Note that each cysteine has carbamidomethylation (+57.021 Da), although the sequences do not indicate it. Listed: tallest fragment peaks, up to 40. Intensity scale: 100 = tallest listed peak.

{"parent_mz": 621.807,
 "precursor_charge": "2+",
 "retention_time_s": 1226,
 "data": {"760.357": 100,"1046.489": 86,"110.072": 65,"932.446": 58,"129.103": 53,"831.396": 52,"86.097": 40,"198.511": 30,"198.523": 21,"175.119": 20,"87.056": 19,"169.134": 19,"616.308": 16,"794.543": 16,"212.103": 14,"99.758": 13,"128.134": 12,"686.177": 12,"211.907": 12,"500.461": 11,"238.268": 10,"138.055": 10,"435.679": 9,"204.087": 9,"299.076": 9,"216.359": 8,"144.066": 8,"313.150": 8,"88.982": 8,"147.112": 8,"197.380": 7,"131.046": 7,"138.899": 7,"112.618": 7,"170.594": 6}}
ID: VPNTAGSGETGPR
Assignment confidence: firm
Theoretical neutral mass: 1241.6000 Da
Intensity explained: 50%
Bond coverage: 6 of 12
Residues the ladder does not order: V1-P2, G6-S7, G8-P12
Annotated peaks: 175.12 = y1 | 616.31 = y6 | 760.36 = y8 | 831.40 = y9 | 932.45 = y10 | 1046.49 = y11 | 169.13 = a2 | 212.10 = internal PN | 313.15 = internal PNT | 87.06 = imm(N)

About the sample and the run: Sample species: Schistosoma mansoni. Conditions of this sample: material: esophageal fragment; time: adult, 45 days after mouse infection. Proteins were subjected to digestion with trypsin.